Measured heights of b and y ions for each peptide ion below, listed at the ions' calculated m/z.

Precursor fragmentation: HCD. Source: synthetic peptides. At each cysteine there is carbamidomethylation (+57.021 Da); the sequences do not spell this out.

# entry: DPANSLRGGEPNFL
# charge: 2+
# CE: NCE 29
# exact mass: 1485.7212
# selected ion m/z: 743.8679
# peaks
132.102(40) y1;213.087(270) b2;279.170(410) y2;284.124(300) b3;393.213(40) y3
398.167(150) b4;485.199(80) b5;490.266(549) y4;499.239(140) b10++;547.765(160) b11++
598.283(40) b6;604.786(400) b12++;678.321(250) b13++;686.354(20) y13++;754.384(120) b7
811.406(70) b8;868.427(70) b9;889.453(90) y8;997.470(999) b10;1002.537(80) y9
1089.569(150) y10;1094.522(50) b11;1203.612(190) y11;1208.565(500) b12;1274.649(80) y12
1355.634(30) b13
END

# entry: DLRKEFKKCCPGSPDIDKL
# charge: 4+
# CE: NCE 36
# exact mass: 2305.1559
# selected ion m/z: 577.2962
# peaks
132.102(280) y1;229.118(130) b2;260.197(410) y2;321.682(50) b5++;350.697(999) y6++
375.224(370) y3;385.219(120) b3;394.213(40) y7++;395.216(40) b6++;402.553(50) b9+++
455.897(140) b10+++;459.264(60) b7++;471.251(40) y9++;488.248(40) b11+++;488.308(250) y4
507.255(250) b12+++;513.314(100) b4;523.311(80) b8++;536.266(360) b13+++;603.335(480) y5
606.959(120) b15+++;642.357(200) b5;683.342(390) b10++;695.329(80) y12++;700.388(659) y6
760.379(210) b12++;787.420(120) y7;789.425(100) b6;803.895(470) b13++;844.441(70) y8
852.421(40) b14++;909.935(250) b15++;917.520(140) b7
END

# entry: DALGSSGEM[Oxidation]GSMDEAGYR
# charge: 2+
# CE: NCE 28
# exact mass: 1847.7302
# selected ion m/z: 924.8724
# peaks
175.119(230) y1;187.071(350) b2;300.155(340) b3;338.182(120) y2;357.177(410) b4
395.204(599) y3;444.209(240) b5;466.241(430) y4;531.241(150) b6;566.724(90) y10++
588.262(60) b7;595.283(340) y5;631.245(30) y11++;659.756(100) y12++;703.272(260) y13++
710.310(390) y6;717.305(230) b8;746.788(260) y14++;775.298(769) y15++;831.840(999) y16++
841.351(310) y7;864.340(90) b9;867.359(50) y17++;928.383(230) y8;985.404(769) y9
1008.394(40) b11;1132.440(749) y10;1261.482(250) y11;1318.504(689) y12;1383.504(20) b14
1405.536(490) y13;1454.541(20) b15;1492.568(200) y14;1549.589(280) y15
END